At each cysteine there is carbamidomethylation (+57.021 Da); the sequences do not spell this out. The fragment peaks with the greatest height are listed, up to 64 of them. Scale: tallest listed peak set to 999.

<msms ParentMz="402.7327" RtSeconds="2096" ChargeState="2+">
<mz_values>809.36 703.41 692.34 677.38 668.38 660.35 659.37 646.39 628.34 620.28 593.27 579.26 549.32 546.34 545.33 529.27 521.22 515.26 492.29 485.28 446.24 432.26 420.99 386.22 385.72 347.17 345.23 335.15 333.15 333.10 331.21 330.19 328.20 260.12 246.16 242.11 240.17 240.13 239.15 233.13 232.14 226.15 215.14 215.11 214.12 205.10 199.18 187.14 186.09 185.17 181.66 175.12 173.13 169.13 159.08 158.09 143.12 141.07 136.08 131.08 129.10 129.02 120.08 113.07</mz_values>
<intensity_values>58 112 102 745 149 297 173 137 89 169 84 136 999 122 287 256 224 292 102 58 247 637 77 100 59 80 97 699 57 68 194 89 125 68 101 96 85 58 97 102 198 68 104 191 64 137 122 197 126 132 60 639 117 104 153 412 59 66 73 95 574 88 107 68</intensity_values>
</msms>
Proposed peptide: TGTLTVGR
Est. probability: 0.99
Molecular formula: C33H61N11O12; Calculated monoisotopic mass: 803.4501 Da; Intensity explained: 26%; Bonds covered: 7 of 7; From protein: Manganese-exporting P-type ATPase (ctpC, P9WPT5); Position in protein: 410-417; Stretches of unproven order: none
Annotated peaks: {"131.08": "a2+", "141.07": "b2-H2O+", "158.09": "y1-NH3+", "159.08": "b2+", "175.12": "y1+", "215.11": "y2-NH3+", "232.14": "y2+", "242.11": "b3-H2O+", "260.12": "b3+", "331.21": "y3+", "432.26": "y4+", "646.39": "y6+", "703.41": "y7+"}

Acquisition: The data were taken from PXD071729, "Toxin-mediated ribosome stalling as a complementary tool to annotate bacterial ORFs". Organism(s): Mycobacterium tuberculosis H37Rv. The protease used was trypsin. The peptides were measured on Orbitrap Eclipse.